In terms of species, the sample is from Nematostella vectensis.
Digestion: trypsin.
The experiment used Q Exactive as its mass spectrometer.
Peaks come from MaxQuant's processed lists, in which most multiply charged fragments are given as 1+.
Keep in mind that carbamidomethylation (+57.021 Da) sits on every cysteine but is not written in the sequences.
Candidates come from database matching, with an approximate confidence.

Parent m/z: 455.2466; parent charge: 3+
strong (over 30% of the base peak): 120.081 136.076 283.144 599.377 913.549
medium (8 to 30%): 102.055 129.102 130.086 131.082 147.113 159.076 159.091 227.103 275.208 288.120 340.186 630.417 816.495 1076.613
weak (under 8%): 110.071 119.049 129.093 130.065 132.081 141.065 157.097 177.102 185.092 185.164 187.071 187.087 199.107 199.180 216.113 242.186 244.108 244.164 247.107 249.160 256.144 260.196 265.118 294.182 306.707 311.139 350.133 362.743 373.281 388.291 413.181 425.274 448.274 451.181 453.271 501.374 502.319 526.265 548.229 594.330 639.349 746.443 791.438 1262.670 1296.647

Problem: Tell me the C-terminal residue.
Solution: K, that is, lysine.

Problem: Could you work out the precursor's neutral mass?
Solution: 1362.718 Da, i.e. (m/z − 1.00728) × 3.

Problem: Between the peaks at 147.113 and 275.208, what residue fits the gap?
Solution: With a residue mass of 128.095, lysine (K) matches the gap of 128.095.

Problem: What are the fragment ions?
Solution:
imm. E	102.06
y1-H2O	129.10
y1-NH3	130.09
a2	131.08
imm. Y	136.08
b2-H2O	141.07
y1	147.11
b2	159.08
imm. W	159.09
int GE	187.07
int IK	242.19
y2	275.21
b3	288.12
y5-H2O++	306.71
int GEY	350.13
y3	388.29
int PWE	413.18
y7-H2O++	448.27
b4	451.18
y4	501.37
int PWEI	526.27
b5	548.23
y9-H2O++	594.33
y5	630.42
int PWEII	639.35
y6	816.50
y7	913.55
y8	1076.61
y10	1262.67

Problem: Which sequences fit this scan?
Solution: {"TGEYPWEIIKK": "99%"}

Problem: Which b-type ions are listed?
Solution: b2, b3, b4 and b5.

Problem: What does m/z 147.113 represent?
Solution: The signal at m/z 147.113 is annotated y1: the last residue (K), charge 1+.